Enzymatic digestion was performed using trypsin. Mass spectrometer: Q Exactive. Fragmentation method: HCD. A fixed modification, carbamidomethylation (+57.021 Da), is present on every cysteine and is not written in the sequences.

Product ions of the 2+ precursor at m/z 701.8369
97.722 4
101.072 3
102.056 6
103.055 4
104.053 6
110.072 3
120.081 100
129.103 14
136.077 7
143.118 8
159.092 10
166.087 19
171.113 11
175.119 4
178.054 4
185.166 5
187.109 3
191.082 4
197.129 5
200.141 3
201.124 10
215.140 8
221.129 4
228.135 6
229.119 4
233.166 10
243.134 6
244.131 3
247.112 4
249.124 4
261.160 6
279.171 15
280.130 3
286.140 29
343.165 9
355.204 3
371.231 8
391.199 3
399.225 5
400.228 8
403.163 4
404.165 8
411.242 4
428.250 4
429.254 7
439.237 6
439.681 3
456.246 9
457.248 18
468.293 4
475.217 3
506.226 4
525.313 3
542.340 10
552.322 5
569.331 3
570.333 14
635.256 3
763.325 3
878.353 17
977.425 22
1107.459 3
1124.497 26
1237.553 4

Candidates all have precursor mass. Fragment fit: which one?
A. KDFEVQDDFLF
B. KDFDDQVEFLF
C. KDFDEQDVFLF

KDFDEQDVFLF, listed as C. b and y ion matches: 7 for A, 8 for B and 11 for C.

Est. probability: 0.99
Annotated peaks:
* 166.087 = y1
* 279.171 = y2
* 525.313 = y4
* 244.131 = b2
* 391.199 = b3
* 506.226 = b4
* 763.325 = b6
* 878.353 = b7
* 439.681 = b7 2+
* 977.425 = b8
* 1124.497 = b9
* 261.160 = y2-H2O
* 1107.459 = b9-NH3
* 343.165 = internal QDV
* 101.072 = immonium Q
* 102.056 = immonium E
* 120.081 = immonium F